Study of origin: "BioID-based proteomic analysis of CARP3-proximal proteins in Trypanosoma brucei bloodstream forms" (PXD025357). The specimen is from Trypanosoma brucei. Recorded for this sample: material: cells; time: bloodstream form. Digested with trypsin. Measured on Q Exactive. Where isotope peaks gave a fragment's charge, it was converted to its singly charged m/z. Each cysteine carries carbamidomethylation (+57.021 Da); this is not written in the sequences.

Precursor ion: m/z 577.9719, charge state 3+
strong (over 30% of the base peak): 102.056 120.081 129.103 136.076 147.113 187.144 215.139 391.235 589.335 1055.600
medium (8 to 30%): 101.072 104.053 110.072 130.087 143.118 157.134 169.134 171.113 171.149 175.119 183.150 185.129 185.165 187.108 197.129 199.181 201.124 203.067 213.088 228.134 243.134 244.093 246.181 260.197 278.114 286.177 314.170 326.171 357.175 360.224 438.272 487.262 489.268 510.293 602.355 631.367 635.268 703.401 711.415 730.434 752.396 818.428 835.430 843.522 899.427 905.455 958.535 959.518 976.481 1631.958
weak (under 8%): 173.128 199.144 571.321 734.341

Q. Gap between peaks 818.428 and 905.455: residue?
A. The difference is 87.027, which corresponds to serine (S), residue mass 87.032.

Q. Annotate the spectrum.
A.
147.113,y1 +K
246.181,y2 +V
360.224,y3 +N
489.268,y4 +E
602.355,y5 +I
703.401,y6 +T
818.428,y7 +D
905.455,y8 +S
215.139,b2 +TI
286.177,b3 +A
129.103,y1-H2O
130.087,y1-NH3
197.129,b2-H2O
510.293,b5-H2O
187.144,a2
314.170,ALE internal
357.175,IEN internal
102.056,immonium E

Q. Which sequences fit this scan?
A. TIALEVEASDTIENVK
Assignment confidence: 0.99

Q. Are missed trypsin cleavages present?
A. No missed sites.

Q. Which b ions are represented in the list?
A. b2 and b3.

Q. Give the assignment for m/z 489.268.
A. m/z 489.268 is identified as y4, representing the last 4 residues (ENVK), charge 1+.